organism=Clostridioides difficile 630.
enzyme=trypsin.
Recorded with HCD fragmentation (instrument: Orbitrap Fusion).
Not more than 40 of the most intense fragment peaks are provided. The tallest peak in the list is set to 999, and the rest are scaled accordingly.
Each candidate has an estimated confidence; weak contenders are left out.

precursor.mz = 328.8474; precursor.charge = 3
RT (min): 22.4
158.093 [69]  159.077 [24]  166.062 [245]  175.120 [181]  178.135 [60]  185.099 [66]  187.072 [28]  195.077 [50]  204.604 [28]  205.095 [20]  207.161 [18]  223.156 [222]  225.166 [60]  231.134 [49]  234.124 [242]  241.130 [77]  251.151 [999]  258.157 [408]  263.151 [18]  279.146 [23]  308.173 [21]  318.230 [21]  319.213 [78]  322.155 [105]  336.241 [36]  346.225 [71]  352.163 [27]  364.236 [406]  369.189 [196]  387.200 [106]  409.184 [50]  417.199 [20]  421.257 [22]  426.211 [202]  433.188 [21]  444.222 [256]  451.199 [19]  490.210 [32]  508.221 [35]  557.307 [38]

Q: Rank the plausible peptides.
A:
1) IHILGEM(+15.99)R: 99%

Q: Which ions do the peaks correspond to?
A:
251.151  b2
258.157  y2-CH4SO
364.236  b3
444.222  y4-CH4SO
223.156  a2
175.120  y1
387.200  y3-CH4SO
322.155  y2
346.225  b3-H2O
158.093  y1-NH3
557.307  y5-CH4SO
336.241  a3
508.221  y4
490.210  y4-H2O
187.072  internal GE
159.077  internal GE-CO
421.257  internal HILG
433.188  y3-H2O
451.199  y3

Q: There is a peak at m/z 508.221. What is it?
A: m/z 508.221 is due to y4, that is, the last 4 residues (GEMR), charge 1+.